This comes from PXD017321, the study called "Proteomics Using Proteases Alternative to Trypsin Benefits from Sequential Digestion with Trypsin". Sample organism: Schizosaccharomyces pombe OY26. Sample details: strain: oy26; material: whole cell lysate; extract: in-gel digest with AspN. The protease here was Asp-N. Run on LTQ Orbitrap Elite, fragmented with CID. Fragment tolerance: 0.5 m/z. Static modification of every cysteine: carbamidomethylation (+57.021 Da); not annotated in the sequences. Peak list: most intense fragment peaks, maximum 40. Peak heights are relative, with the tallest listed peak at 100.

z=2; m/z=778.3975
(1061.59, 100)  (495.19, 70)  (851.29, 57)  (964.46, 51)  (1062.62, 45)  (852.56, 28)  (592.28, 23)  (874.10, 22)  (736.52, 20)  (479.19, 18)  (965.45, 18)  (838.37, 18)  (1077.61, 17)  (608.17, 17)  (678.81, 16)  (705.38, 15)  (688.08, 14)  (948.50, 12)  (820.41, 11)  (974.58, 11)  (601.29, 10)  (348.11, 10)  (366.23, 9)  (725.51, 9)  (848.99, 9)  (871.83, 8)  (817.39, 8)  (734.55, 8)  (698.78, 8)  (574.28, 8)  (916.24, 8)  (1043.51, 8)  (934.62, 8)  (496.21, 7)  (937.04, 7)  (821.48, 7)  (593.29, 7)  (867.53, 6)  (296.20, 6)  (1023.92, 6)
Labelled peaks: 495.19 (y4), 608.17 (y5 +L), 736.52 (y6 +K), 851.29 (y7 +D), 964.46 (y8 +I), 1077.61 (y9 +I), 366.23 (b3 +DSY), 479.19 (b4 +L), 592.28 (b5 +I), 705.38 (b6 +I), 820.41 (b7 +D), 948.50 (b8 +K), 1061.59 (b9 +L), 688.08 (b12^2 +PSE), 348.11 (b3-H2O), 574.28 (b5-H2O), 1043.51 (b9-H2O), 496.21 (y4 isotope), 593.29 (b5 isotope), 821.48 (b7 isotope), 965.45 (y8 isotope), 1062.62 (b9 isotope)
Peptide: DSYLIIDKLPSEY
Match confidence: 0.99
Modifications: none
Chemical formula: C72H110N14O24
Monoisotopic mass: 1554.7817 Da
Cleavages seen: 8 of 12